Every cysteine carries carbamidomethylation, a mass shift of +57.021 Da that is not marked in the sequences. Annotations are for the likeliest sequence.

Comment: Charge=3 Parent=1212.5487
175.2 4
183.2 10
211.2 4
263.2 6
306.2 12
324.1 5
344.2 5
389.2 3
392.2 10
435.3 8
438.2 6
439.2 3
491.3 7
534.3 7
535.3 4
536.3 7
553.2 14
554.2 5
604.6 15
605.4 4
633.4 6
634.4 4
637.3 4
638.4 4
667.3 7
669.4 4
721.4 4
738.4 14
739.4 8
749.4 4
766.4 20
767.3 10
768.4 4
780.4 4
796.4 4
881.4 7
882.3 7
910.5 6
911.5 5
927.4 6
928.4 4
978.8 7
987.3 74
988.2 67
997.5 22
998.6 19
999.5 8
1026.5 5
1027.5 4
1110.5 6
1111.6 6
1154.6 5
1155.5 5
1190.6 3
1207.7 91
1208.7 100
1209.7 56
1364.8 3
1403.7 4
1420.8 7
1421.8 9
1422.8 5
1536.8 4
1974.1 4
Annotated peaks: [(175.2, "y1"), (263.2, "b2"), (306.2, "y2"), (392.2, "b3"), (435.3, "y3"), (491.3, "b4"), (534.3, "y4"), (633.4, "y5"), (637.3, "a6"), (780.4, "b7"), (796.4, "y6"), (881.4, "y16-H2O++"), (927.4, "b8"), (928.4, "b8 13C"), (987.3, "y18++"), (1026.5, "b9"), (1027.5, "b9 13C"), (1190.6, "y10-H2O"), (1208.7, "y10"), (1209.7, "y10 13C"), (1364.8, "y12"), (1403.7, "y13-H2O"), (1420.8, "b26++"), (1421.8, "y13"), (1422.8, "y13 13C"), (1536.8, "y14"), (1974.1, "y18")]
Rank 1: FDEVSSDFVTFSWDPPENDGGVPISN[Deamidated]YVVEMR (prob. 90%)
PTMs: deamidation on N26
Chemical formula: C163H231N37O56S
Explained intensity: 47%
Cleavages seen: 17 of 31
Source protein: Titin (TTN, Q8WZ42)
Organism: Homo sapiens
Order taken from the database: F1-D2, S5-D7, T10-D14, P15-N18, G21-V22, P23-N26

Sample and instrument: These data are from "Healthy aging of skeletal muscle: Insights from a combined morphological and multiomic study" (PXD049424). The sample was prepared from Homo sapiens. Sample conditions: material: skeletal muscle biopsy; clinical group: healthy (no neuromuscular disorder); extract: whole tissue protein lysate, tryptic digest. The sample was digested using trypsin. Fragmentation by HCD; spectra measured on Orbitrap Fusion Lumos. Fragment tolerance: 0.5 m/z.